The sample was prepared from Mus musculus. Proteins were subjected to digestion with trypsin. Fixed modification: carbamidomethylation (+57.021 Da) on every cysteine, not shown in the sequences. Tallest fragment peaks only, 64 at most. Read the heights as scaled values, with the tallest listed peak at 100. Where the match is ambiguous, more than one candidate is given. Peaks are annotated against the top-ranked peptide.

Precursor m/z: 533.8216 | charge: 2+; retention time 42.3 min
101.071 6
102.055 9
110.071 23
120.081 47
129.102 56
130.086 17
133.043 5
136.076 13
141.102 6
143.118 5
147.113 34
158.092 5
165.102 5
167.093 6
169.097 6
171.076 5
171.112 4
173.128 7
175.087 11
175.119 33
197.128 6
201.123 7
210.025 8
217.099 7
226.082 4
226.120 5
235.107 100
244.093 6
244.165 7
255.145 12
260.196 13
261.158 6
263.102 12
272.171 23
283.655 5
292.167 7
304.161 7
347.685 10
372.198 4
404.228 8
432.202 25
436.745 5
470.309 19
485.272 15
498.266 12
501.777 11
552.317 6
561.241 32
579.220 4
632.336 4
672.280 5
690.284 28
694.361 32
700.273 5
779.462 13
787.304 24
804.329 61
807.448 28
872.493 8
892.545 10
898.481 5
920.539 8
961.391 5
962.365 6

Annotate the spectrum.
147.11: y1+ +K; 260.20: y2+ +I; 372.20: b3+ +RQS; 283.66: b5++ +PP; 694.36: b6+ +Q; 347.69: b6++; 807.45: b7+ +L; 404.23: b7++; 920.54: b8+ +I; 129.10: y1-H2O+; 130.09: y1-NH3+; 101.07: immonium Q

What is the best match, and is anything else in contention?
- RQSPPQLIK, highly likely, 95%
Probable co-eluting peptide: DFNEECPR (2+), giving 175.12: y1+; 263.10: b2+; 272.17: y2+; 432.20: y3+; 561.24: y4+; 690.28: y5+; 804.33: y6+